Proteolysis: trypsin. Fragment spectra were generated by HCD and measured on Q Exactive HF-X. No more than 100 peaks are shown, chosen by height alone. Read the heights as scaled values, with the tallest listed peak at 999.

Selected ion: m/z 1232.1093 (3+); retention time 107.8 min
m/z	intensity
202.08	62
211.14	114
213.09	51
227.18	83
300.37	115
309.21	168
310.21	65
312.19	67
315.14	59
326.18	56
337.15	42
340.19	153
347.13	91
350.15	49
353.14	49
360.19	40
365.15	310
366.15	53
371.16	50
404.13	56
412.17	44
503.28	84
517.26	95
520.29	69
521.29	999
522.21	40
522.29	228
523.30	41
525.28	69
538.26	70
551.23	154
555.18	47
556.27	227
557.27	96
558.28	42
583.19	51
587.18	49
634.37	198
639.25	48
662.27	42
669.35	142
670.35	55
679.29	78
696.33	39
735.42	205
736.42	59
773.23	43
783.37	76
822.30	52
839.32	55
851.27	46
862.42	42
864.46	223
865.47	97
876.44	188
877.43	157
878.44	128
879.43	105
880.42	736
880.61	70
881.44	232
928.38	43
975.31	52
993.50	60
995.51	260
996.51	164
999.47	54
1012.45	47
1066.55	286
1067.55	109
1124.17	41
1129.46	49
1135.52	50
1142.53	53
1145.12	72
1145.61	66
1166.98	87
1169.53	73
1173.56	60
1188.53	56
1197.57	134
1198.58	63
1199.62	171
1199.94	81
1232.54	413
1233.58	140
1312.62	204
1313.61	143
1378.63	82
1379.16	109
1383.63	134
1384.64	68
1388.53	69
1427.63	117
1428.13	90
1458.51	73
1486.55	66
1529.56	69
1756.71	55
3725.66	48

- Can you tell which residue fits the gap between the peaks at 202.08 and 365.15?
  The observed gap, 163.07, agrees with the residue mass of tyrosine (Y), 163.06.

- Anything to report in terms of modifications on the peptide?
  Yes. Reportable: carbamidomethylation on C6, carbamidomethylation on C9, phosphorylation on S14, phosphorylation on S15, oxidation on M17 and a SILAC label on K31.

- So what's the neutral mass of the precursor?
  Computed: 3693.306 Da. Method: (m/z − 1.00728) × 3.

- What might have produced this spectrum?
  NSYWQC(cam)SEC(cam)DQAGS(ph)S(ph)DM(ox)EADMAMETLPDGTK(+4)
P(correct): 95%

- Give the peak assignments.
  309.21 [y3] | 521.29 [y5] | 634.37 [y6] | 735.42 [y7] | 864.46 [y8] | 995.51 [y9] | 1066.55 [y10] | 1312.62 [y12] | 202.08 [b2] | 365.15 [b3] | 551.23 [b4] | 679.29 [b5] | 839.32 [b6] | 1458.51 [b11] | 1529.56 [b12] | 503.28 [y5-H2O] | 347.13 [b3-H2O] | 822.30 [b6-NH3] | 337.15 [a3] | 211.14 [internal LP] | 213.09 [internal PD] | 312.19 [internal TLP] | 315.14 [internal WQ] | 350.15 [internal YW] | 371.16 [internal PDGT] | 404.13 [internal C(cam)DQ] | 522.29 [y5 iso1] | 523.30 [y5 iso2] | 736.42 [y7 iso1] | 865.47 [y8 iso1] | 996.51 [y9 iso1] | 1067.55 [y10 iso1] | 1313.61 [y12 iso1]

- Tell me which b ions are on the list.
  b2, b3, b4, b5, b6, b11 and b12.

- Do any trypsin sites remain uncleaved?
  Count: 0.